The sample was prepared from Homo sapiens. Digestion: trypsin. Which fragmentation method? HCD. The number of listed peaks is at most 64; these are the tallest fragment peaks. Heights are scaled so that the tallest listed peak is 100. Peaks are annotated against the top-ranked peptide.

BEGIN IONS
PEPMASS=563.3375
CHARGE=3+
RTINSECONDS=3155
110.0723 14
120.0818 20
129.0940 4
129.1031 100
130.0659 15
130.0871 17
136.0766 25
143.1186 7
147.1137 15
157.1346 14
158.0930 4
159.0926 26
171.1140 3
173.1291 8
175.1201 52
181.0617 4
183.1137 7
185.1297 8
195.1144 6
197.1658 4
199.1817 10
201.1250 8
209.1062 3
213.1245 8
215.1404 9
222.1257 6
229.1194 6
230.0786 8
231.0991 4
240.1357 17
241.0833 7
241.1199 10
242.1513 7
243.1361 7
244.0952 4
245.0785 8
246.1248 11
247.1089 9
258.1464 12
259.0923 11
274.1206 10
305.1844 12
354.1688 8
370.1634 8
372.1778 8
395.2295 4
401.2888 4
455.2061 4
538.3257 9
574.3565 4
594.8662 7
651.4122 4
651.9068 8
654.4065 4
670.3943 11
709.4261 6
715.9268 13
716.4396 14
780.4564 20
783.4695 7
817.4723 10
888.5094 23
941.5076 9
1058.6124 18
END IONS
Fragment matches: immonium Y = 136.08 | y1-NH3 = 158.09 | y1 = 175.12 | b2-H2O = 240.14 | b2-NH3 = 241.12 | internal-GIA = 242.15 | b2 = 258.15 | internal-EEL-H2O = 354.17 | b3-NH3 = 370.16 | internal-EEL = 372.18 | y3 = 401.29 | y9++ = 538.33 | y10++ = 594.87 | y11++ = 651.41 | y5-NH3 = 654.41 | y12++ = 715.93 | y13++ = 780.46 | b7 = 783.47 | y6-NH3 = 817.47 | y7-NH3 = 888.51 | y9-NH3 = 1058.61
Candidate peptides: {"KEELIGIAYNRLIR": "near certain"}
PTMs: none
Precursor error: +7.4 ppm
Share of listed intensity explained: 36%
From protein: Fermitin family homolog 2 (FERMT2, Q96AC1)
Protein's organism: Homo sapiens